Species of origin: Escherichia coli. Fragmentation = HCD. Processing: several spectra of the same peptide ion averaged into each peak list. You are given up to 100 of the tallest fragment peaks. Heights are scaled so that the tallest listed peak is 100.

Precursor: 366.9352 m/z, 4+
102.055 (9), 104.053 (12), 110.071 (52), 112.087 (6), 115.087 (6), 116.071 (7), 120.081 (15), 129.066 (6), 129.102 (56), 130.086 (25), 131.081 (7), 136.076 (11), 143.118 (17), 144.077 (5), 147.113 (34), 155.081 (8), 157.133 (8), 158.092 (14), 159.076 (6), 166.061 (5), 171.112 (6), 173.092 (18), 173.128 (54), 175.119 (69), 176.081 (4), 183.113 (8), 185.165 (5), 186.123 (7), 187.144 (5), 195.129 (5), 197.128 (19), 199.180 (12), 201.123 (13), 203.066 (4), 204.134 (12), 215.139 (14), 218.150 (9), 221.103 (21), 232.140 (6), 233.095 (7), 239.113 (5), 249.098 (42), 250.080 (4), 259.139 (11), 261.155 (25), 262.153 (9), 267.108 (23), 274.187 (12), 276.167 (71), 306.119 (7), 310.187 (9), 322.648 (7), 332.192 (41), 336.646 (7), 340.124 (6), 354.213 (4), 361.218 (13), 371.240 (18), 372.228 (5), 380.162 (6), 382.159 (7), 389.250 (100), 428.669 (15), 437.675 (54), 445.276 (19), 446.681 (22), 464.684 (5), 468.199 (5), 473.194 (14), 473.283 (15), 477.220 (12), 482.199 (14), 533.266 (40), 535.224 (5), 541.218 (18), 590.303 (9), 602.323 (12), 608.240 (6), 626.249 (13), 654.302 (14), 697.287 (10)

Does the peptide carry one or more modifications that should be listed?
Nope.

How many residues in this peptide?
It contains 13 residues.

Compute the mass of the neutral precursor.
A neutral mass of 1463.712 Da follows from (m/z − 1.00728) × 4.

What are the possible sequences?
EHGTQHSDAILTR
How sure: high, 99%

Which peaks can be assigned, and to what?
175.119: y1, 276.167: y2, 389.250: y3, 195.129: y3(2+), 267.108: b2, 446.681: b8(2+), 482.199: b9(2+), 158.092: y1-NH3, 259.139: y2-NH3, 371.240: y3-H2O, 372.228: y3-NH3, 186.123: y3-H2O(2+), 249.098: b2-H2O, 306.119: b3-H2O, 535.224: b5-H2O, 336.646: b6-H2O(2+), 380.162: b7-H2O(2+), 437.675: b8-H2O(2+), 473.194: b9-H2O(2+), 102.055: a1, 239.113: a2, 131.081: int(GT-CO), 159.076: int(GT), 187.144: int(LT-CO), 197.128: int(LT-H2O), 203.066: int(SD), 215.139: int(LT), 340.124: int(HSD), 110.071: imm(H), 112.087: imm(R-NH3)